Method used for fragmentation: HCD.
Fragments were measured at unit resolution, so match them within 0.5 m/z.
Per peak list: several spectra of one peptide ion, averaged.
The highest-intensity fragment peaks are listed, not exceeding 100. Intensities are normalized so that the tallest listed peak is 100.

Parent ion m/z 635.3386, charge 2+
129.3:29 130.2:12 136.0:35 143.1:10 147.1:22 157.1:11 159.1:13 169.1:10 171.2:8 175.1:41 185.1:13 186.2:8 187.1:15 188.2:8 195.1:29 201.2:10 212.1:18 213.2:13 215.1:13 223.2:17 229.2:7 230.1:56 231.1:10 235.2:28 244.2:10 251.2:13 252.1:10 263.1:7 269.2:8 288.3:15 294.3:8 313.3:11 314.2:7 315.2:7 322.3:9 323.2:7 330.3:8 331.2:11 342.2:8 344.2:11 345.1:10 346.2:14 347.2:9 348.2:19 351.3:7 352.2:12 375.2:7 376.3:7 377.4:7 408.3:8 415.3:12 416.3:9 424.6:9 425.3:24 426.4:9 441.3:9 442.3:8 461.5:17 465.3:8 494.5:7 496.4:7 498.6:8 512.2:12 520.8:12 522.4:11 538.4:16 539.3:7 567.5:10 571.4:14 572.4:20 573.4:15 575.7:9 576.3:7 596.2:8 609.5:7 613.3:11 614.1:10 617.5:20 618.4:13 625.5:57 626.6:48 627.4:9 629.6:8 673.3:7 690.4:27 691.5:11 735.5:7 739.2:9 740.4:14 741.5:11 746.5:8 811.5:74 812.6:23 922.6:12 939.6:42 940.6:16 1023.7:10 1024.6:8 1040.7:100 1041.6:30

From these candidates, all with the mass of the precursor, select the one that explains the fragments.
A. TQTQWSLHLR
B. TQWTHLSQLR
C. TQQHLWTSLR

A

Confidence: 0.99
Peaks accounted for: 1040.7 y8, 811.5 y6, 625.5 y5, 230.1 b2, 939.6 y7, 175.1 y1, 1041.6 y8 iso1, 425.3 y3, 812.6 y6 iso1, 212.1 b2-H2O, 538.4 y4, 940.6 y7 iso1, 288.3 y2, 159.1 Imm-W, 331.2 b3, 157.1 y1-H2O, 313.3 b3-H2O, 426.4 y3 iso1, 441.3 b4-H2O, 408.3 y3-NH3, 539.3 y4 iso1